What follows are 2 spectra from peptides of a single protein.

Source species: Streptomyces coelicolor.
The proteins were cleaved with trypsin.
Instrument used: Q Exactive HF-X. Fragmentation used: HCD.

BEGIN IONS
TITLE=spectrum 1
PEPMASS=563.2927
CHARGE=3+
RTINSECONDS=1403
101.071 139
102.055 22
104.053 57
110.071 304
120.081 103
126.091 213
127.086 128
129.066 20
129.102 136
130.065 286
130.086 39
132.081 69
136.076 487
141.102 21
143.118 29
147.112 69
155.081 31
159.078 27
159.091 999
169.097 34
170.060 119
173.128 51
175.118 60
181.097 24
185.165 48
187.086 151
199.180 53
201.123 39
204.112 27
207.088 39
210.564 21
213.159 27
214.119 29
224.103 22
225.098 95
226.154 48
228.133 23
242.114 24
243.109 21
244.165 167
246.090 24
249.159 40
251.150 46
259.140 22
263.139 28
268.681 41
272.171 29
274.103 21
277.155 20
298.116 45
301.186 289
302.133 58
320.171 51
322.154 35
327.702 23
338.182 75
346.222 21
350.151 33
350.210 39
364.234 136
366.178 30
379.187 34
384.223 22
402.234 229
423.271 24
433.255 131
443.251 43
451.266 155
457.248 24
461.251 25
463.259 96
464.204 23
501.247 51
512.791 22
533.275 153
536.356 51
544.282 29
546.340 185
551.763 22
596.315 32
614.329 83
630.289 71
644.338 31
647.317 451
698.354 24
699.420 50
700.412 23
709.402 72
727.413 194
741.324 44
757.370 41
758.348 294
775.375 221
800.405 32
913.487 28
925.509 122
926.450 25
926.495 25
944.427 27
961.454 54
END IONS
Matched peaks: imm Q (101.071), imm M (104.053), imm H (110.071), GP-CO internal (127.086), y1-H2O+ (129.102), y1-NH3+ (130.086), imm Y (136.076), y1+ (147.112), GP internal (155.081), imm W (159.091), SI-CO internal (173.128), a2+ (199.180), SI internal (201.123), HS-H2O internal (207.088), HS internal (225.098), y2-H2O+ (226.154), QN internal (243.109), y2+ (244.165), NM internal (246.090), IY-CO internal (249.159), LH internal (251.150), IY internal (277.155), y3+ (301.186), LHS-H2O internal (320.171), YW-CO internal (322.154), LHS internal (338.182), b3-H2O+ (346.222), YW internal (350.151), b3+ (364.234), y7-H2O++ (379.187), y4-H2O+ (384.223), y4+ (402.234), a4+ (423.271), b4-H2O+ (433.255), b4+ (451.266), b7++ (457.248), HSIY internal (501.247), y5+ (533.275), b5-H2O+ (546.340), y6-NH3+ (630.289), y6+ (647.317), a6+ (699.420), b6-H2O+ (709.402), b6+ (727.413), y7-H2O+ (757.370), y7-NH3+ (758.348), y7+ (775.375), b7+ (913.487), y8-NH3+ (944.427), y8+ (961.454)
Plausible peptides:
1. ILHSIYWQNMTGPK [99%]

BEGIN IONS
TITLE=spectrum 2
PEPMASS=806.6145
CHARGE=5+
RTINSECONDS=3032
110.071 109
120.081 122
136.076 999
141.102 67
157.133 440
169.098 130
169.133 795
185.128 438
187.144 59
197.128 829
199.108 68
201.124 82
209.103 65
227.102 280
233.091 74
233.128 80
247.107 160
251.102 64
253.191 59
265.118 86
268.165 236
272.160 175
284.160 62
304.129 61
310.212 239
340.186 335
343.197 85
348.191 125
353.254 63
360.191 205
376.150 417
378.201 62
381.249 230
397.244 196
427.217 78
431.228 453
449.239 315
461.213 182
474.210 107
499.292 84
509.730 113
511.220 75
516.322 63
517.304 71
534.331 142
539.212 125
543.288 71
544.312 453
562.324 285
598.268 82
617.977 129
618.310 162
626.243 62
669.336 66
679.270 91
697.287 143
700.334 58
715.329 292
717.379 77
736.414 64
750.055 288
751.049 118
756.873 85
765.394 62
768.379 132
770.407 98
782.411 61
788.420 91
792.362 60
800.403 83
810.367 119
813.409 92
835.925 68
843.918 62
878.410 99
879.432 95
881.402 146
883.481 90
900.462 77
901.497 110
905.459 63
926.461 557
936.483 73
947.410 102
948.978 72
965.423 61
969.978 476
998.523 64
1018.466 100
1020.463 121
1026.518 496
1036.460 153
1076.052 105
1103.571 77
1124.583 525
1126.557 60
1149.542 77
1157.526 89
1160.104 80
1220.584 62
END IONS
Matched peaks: imm H (110.071), imm Y (136.076), AP-CO internal (141.102), a2+ (157.133), AP internal (169.098), PV-CO internal (169.133), b2+ (185.128), PV internal (197.128), PE-CO internal (199.108), IS internal (201.124), HA internal (209.103), PE internal (227.102), YS-H2O internal (233.091), YT-H2O internal (247.107), YS internal (251.102), YT internal (265.118), APV internal (268.165), SAL internal (272.160), PVI internal (310.212), LPE internal (340.186), SALA internal (343.197), b3+ (348.191), LYT-H2O internal (360.191), PYD internal (376.150), LYT internal (378.201), LAPV internal (381.249), PVIS internal (397.244), ISPE internal (427.217), b4-H2O+ (431.228), b4+ (449.239), y4+ (461.213), a5+ (534.331), PYDY internal (539.212), b5-H2O+ (544.312), b5+ (562.324), y5+ (598.268), y15+++ (617.977), y15+++ M+1 (618.310), PYDYS internal (626.243), PYDYSA internal (697.287), y11++ (700.334), PELPYD internal (715.329), y19+++ (750.055), y12++ (756.873), y6+ (768.379), b7-H2O+ (770.407), b7+ (788.420), y13++ (813.409), b8+ (901.497), y15++ (926.461), y16++ (969.978), y8+ (1020.463), y17++ (1026.518), y18++ (1076.052), y19++ (1124.583), y9+ (1157.526), y20++ (1160.104)
Plausible peptides:
1. ALYTLPELPYDYSALAPVISPEIIELHHDK(ac)HHAAY [99%]

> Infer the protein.
Superoxide dismutase (sodF2, Q7AKR0).

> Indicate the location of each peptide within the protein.
ALYTLPELPYDYSALAPVISPEIIELHHDKHHAAY (2-36), ILHSIYWQNMTGPK (74-87).

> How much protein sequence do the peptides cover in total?
The sequence coverage is 49 of 215 residues, equal to 23%.